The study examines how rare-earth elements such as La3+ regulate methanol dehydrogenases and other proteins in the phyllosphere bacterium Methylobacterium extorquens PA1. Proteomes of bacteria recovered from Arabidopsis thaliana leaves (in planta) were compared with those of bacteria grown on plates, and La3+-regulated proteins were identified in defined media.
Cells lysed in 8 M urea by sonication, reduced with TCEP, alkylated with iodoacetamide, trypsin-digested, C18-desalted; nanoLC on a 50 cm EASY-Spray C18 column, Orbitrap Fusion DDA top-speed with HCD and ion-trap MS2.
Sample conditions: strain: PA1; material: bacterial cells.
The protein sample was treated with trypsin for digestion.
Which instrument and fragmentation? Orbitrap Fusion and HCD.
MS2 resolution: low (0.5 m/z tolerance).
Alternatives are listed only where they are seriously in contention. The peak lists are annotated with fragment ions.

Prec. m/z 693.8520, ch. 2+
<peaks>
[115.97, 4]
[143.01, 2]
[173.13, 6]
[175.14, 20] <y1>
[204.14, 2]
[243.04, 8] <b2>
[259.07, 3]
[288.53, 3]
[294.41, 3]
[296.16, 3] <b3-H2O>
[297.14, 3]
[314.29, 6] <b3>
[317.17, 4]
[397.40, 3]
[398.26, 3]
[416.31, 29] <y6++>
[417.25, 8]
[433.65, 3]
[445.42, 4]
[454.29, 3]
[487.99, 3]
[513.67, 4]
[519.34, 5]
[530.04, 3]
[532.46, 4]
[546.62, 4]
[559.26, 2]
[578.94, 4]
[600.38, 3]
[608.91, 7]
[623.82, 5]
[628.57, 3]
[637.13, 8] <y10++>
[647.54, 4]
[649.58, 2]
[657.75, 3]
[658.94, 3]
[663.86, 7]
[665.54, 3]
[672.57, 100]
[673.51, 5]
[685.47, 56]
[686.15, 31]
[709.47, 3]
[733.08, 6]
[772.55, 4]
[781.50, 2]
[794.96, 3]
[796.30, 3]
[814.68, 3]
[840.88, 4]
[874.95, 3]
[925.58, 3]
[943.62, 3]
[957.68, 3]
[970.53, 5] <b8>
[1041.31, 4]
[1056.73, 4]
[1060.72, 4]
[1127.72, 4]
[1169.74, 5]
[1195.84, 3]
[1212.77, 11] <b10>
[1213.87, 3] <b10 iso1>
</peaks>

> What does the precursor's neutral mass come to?
The expression (m/z − 1.00728) × 2 evaluates to 1385.689 Da.

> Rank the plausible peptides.
(carb)-AQAIEREEIER, 0.85